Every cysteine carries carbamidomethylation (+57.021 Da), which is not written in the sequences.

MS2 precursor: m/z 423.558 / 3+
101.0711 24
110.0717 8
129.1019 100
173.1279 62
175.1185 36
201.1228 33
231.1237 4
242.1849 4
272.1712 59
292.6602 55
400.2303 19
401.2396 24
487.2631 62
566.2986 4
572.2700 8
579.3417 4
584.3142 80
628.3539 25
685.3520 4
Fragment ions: 101.0711 is imm. Q, 175.1185 is y1, 242.1849 is b2, 272.1712 is y2, 292.6602 is y5^2, 400.2303 is y3, 487.2631 is y4, 566.2986 is y5-18, 584.3142 is y5, 685.3520 is b6
ID: LKQAEDPSQPR
Conf.: weak, 50%
Competing matches: IKQAEDPSQPR (weak, 50%)
These differ only by I and L, which have the same mass.
Precursor neutral mass: 1267.652 Da

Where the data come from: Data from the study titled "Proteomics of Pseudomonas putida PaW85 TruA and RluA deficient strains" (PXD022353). The biological source of the sample is Pseudomonas putida KT2440. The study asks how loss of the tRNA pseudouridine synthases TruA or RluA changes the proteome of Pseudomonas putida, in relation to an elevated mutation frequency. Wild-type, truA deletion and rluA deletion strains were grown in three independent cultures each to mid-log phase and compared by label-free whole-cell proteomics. Experimental condition: strain: PaW85 (KT2440 isogenic); material: whole cells; genotype: truA deletion; medium: M9 glucose + casamino acids; time: mid-log phase. The proteins were cleaved with trypsin. MS used: LTQ Orbitrap XL.